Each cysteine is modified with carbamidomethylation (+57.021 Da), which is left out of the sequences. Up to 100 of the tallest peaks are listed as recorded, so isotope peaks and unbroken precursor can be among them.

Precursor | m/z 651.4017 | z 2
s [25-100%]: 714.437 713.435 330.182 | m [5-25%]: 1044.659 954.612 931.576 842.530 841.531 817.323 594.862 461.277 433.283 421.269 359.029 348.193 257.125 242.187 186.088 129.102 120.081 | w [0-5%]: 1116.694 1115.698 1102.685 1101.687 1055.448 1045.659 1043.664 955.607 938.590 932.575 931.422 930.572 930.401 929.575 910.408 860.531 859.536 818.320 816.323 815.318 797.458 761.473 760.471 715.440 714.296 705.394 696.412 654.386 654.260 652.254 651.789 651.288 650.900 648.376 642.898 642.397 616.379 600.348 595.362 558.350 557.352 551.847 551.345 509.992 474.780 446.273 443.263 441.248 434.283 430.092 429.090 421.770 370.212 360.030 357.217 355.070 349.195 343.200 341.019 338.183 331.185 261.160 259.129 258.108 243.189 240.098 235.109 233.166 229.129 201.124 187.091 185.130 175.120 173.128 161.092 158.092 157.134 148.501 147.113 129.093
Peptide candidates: {"LSFLKPGILTGR": "very strong, 99%"}
Modified residues: none; Calculated mass: 1300.7867 Da; Intensity explained: 68%; Bond coverage: 8 of 11; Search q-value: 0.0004; Protein match: Antiviral innate immune response receptor RIG-I (RIGI, O95786); Position in protein: 653-664; Organism: Homo sapiens; Observed mass: 1300.789 Da
Ion assignments: y1 (175.120); y4 (446.273); y6 (616.379); y7 (713.435); y7^2+ (357.217); y8 (841.531); y8^2+ (421.269); y9 (954.612); y10 (1101.687); y10^2+ (551.345); y11^2+ (594.862); b2 (201.124); b3 (348.193); b4 (461.277); y1-17 (158.092); y7-17 (696.412); b3-18 (330.182); b4-18 (443.263); a2 (173.128); a4 (433.283); prec-18^2+ (642.397); int. FL-28 (233.166); int. SF (235.109); int. LK (242.187); int. FL (261.160); imm F (120.081); int. LK isotope (243.189); b3-18 isotope (331.185); b3 isotope (349.195); y8^2+ isotope (421.770); a4 isotope (434.283); y10^2+ isotope (551.847); y11^2+ isotope (595.362); prec-18^2+ isotope (642.898); y7 isotope (714.437); y7 2nd isotope (715.440); y8 isotope (842.530); y10 isotope (1102.685)
Looks chimeric with: NAAIAVLEELKK, charge 2, m/z 649.89; its peaks: y1 (147.113); b2 (186.088); b3 (257.125); b4 (370.212); b5 (441.248); y8 (929.575)

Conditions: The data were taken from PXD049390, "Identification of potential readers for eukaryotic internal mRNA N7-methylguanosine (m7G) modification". The sample derives from Homo sapiens. Recorded for this sample: strain: HepG2; material: cell lysate; extract: biotinylated RNA probe streptavidin pull-down; fraction: gel band 03. Protein digestion was performed with trypsin. The measurements were made on Orbitrap Fusion Lumos.